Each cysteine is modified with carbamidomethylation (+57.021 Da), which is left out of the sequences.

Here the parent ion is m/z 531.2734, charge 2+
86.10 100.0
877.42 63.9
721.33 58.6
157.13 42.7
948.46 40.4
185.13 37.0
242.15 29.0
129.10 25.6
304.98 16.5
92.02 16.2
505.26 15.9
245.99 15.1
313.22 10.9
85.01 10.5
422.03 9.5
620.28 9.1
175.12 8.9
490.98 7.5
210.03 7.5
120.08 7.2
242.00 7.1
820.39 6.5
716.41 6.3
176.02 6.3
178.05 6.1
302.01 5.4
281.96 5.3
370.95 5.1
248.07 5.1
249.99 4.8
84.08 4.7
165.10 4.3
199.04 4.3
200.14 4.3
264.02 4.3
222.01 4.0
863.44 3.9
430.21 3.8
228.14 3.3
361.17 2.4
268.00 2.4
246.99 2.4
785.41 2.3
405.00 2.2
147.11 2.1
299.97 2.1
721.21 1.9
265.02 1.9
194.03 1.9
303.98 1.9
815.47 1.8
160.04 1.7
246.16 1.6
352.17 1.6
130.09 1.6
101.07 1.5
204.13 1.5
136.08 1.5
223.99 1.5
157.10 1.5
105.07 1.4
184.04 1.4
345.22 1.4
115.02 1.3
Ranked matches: {"IAGVTDCVAR": 0.99}
Molecular formula: C43H76N14O15S | Mass error: -1.2 ppm | Backbone bonds with an ion: 9 of 9 | Residues the ladder does not order: none
Fragment ions: 86.10 = imm(L/I), 129.10 = internal GV-CO, 157.10 = internal GV, 157.13 = a2, 175.12 = y1, 185.13 = b2, 228.14 = internal AGV, 242.15 = b3, 246.16 = y2, 345.22 = y3, 352.17 = y6-H2O++, 361.17 = y6++, 430.21 = y8-H2O++, 505.26 = y4, 620.28 = y5, 721.33 = y6, 820.39 = y7, 877.42 = y8, 948.46 = y9

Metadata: Protein cleavage by trypsin. Data acquired on Q Exactive.